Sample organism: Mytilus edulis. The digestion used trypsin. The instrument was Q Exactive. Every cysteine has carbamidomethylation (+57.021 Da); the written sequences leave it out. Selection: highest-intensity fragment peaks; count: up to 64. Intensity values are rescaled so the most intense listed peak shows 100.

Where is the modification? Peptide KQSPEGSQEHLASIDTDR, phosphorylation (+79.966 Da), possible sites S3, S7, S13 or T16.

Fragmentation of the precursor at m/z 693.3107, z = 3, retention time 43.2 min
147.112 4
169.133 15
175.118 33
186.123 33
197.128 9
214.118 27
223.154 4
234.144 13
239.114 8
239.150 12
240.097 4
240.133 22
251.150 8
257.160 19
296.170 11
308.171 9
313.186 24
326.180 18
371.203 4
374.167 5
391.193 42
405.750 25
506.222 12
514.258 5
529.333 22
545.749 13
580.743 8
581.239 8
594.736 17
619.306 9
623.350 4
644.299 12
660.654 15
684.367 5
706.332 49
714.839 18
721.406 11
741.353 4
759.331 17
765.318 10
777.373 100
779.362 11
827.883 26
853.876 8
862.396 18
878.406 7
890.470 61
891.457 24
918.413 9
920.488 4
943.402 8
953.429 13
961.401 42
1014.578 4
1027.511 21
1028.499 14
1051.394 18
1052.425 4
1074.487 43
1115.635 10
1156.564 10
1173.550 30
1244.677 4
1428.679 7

KQS(ph)PEGSQEHLASIDTDR, with S3 as the site. Checked against y13 2+ at 714.839, y14 2+ at 779.362 and y15 2+ at 827.883: S3 fits, no fit for S7. Evidence: y6 at 706.332, y7 at 777.373 and y8 at 890.470. Fits S3. Does not fit S13. Judged by y6 at 706.332, y7 at 777.373 and y8 at 890.470, the fit is to S3 and not to T16.

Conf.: almost certain, 99%
Matched peaks:
175.118  y1
391.193  y3
506.222  y4
619.306  y5
706.332  y6
777.373  y7
890.470  y8
1027.511  y9
514.258  y9 2+
1156.564  y10
1428.679  y13
714.839  y13 2+
779.362  y14 2+
827.883  y15 2+
257.160  b2
1051.394  b9
594.736  b10 2+
374.167  y3-NH3
862.396  y16-H3PO4 2+
239.150  b2-H2O
240.133  b2-NH3
326.180  b3-H3PO4
953.429  b9-H3PO4
545.749  b10-H3PO4 2+
943.402  b17-H2O 2+
660.654  precursor-H3PO4 3+
223.154  internal HL-CO
251.150  internal HL